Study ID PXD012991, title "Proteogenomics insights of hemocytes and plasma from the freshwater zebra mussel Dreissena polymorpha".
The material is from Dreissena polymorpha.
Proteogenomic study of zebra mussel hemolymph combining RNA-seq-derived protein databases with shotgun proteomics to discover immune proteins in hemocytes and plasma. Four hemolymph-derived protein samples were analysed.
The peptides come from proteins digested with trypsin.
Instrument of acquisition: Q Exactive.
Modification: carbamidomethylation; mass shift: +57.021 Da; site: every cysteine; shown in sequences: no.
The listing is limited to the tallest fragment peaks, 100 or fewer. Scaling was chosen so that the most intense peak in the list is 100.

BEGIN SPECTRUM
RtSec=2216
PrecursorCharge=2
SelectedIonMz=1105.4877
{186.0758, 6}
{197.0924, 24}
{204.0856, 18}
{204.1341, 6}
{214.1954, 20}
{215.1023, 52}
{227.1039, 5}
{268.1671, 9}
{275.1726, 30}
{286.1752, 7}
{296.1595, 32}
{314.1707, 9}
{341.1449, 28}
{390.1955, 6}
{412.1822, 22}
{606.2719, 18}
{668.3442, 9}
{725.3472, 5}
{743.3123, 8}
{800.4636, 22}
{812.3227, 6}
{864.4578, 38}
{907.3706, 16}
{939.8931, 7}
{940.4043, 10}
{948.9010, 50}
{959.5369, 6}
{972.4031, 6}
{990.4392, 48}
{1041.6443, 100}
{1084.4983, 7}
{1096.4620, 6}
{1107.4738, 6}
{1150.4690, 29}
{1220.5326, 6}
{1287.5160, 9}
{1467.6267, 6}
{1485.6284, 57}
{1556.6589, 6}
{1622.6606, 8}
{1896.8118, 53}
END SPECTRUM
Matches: {"(ac)-ATVPENAPTHCPGTESEDAGK": "99%"}
Molecular formula: C90H140N26O37S | Theoretical neutral mass: 2208.9593 Da | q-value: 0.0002 | Protein match: Uncharacterized protein (DPMN_034402, A0A9D4M6T8) | Position in protein: 2-22 | Organism: Dreissena polymorpha | Order not fixed by the main ion series: A1-T2, P4-N6, P8-T9, P12-E15, S16-E17, G20-K21
Ion assignments: y2 = 204.1341; y3 = 275.1726; y4 = 390.1955; y6 = 606.2719; y10 = 990.4392; y11 = 1150.4690; y12 = 1287.5160; y14 = 1485.6284; y14^2 = 743.3123; y15 = 1556.6589; y18 = 1896.8118; y18^2 = 948.9010; b2 = 215.1023; b3 = 314.1707; b7 = 725.3472; b11 = 1220.5326; y14-H2O = 1467.6267; y18-H2O^2 = 939.8931; y18-NH3^2 = 940.4043; b2-H2O = 197.0924; b3-H2O = 296.1595; a3 = 286.1752; internal PE = 227.1039; internal PEN = 341.1449; internal PENA = 412.1822